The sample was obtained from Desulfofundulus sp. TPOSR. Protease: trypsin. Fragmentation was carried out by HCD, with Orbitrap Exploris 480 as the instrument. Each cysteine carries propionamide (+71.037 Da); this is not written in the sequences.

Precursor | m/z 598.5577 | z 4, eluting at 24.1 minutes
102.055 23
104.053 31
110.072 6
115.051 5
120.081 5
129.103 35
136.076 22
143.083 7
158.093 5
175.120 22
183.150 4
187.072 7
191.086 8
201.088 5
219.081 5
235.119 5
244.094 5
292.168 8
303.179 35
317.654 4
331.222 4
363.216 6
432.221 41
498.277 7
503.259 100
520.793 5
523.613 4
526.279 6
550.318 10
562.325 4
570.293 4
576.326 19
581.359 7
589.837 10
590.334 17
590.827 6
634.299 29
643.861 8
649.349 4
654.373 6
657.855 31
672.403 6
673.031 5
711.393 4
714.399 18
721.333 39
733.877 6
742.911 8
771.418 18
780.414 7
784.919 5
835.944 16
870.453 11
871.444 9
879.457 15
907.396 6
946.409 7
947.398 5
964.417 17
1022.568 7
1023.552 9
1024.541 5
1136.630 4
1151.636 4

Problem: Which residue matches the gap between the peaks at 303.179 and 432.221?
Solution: Gap: 129.042 | Match: glutamate (E) | Residue mass: 129.043

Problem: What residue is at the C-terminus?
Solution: Arginine, i.e. R.

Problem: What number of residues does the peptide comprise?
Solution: Length: 22 residues.

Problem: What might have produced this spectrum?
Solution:
1. KYPHKPIMGVYLGGESMAEGAR | 0.99

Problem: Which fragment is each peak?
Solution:
y1+ +R: 175.12
y3+ +GA: 303.18
y4+ +E: 432.22
y5+ +A: 503.26
y6+ +M: 634.30
y6++: 317.65
y7+ +S: 721.33
y9+ +GE: 907.40
y10+ +G: 964.42
b2+ +KY: 292.17
b4+ +PH: 526.28
b5+ +K: 654.37
b8++ +PIM: 498.28
b10+ +GV: 1151.64
b10++: 576.33
b11++ +Y: 657.86
b12++ +L: 714.40
b13++ +G: 742.91
b14++ +G: 771.42
b15++ +E: 835.94
b16++ +S: 879.46
y1-NH3+: 158.09
y10-H2O+: 946.41
y10-NH3+: 947.40
b11-NH3++: 649.35
b16-H2O++: 870.45
int GG: 115.05
int GE: 187.07
int SM-CO: 191.09
int AE: 201.09
int SM: 219.08
int PH: 235.12
int GGE: 244.09
int PHK: 363.22
Imm-E: 102.06
Imm-M: 104.05
Imm-H: 110.07
Imm-Y: 136.08

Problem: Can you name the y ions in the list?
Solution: y1, y3, y4, y5, y6, y7, y9 and y10.

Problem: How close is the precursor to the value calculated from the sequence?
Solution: The deviation from the calculated m/z of 598.5542 is +5.9 ppm.